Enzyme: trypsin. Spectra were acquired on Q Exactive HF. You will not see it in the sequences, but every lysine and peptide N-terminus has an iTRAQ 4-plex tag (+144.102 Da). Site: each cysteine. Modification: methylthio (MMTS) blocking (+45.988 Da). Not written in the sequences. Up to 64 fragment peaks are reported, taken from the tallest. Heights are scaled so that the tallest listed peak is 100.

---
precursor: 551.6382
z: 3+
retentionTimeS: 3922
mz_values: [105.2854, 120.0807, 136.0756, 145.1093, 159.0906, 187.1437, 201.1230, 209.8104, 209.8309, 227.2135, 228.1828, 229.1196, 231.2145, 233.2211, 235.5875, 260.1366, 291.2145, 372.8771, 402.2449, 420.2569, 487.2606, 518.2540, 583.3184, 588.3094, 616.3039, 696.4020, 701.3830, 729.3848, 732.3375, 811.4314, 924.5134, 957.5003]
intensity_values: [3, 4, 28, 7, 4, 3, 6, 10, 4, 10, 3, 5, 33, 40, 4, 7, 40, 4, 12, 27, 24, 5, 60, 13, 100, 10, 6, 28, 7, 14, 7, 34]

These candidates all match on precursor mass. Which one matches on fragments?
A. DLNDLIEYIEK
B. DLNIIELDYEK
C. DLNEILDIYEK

Choice C, DLNEILDIYEK.

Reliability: 99%
Fragment assignments: Imm-Y at 136.08, cleaved tag at 145.11, int. LD-CO at 201.12, int. LD at 229.12, b1 at 260.14, y1 at 291.21, y2-H2O at 402.24, y2 at 420.26, b3 at 487.26, y3 at 583.32, a4 at 588.31, b4 at 616.30, y4 at 696.40, b5 at 729.38, y5 at 811.43, y6 at 924.51, b7 at 957.50